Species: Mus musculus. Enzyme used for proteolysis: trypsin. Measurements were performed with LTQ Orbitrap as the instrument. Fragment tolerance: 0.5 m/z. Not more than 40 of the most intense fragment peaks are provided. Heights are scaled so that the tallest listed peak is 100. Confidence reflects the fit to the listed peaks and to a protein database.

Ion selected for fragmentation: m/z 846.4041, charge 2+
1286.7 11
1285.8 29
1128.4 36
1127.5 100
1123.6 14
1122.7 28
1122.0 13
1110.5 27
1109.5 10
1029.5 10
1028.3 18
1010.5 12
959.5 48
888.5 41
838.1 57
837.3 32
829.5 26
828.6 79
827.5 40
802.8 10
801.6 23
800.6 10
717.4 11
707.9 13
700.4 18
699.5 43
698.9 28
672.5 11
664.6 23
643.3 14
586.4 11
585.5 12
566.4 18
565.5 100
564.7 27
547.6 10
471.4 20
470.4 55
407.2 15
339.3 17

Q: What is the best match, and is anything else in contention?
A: NYEYYASHVPESVK(+6.02)
Posterior probability: 99%
Runners-up: none close

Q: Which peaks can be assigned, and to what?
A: 339.3 (y3), 407.2 (b3), 565.5 (y5), 566.4 (y5 iso1), 643.3 (y11++), 664.6 (y6), 707.9 (y12++), 801.6 (y7), 802.8 (y7 iso1), 837.3 (precursor-H2O++), 888.5 (y8), 959.5 (y9), 1010.5 (b8-H2O), 1028.3 (b8), 1029.5 (b8 iso1), 1109.5 (b9-H2O), 1110.5 (b9-NH3), 1122.7 (y10), 1123.6 (y10 iso1), 1127.5 (b9), 1128.4 (b9 iso1), 1285.8 (y11), 1286.7 (y11 iso1)

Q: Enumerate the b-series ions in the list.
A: b3, b8 and b9.

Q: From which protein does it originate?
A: 3'(2'),5'-bisphosphate nucleotidase 1 (Bpnt1, Q9Z0S1), residues 290 to 303.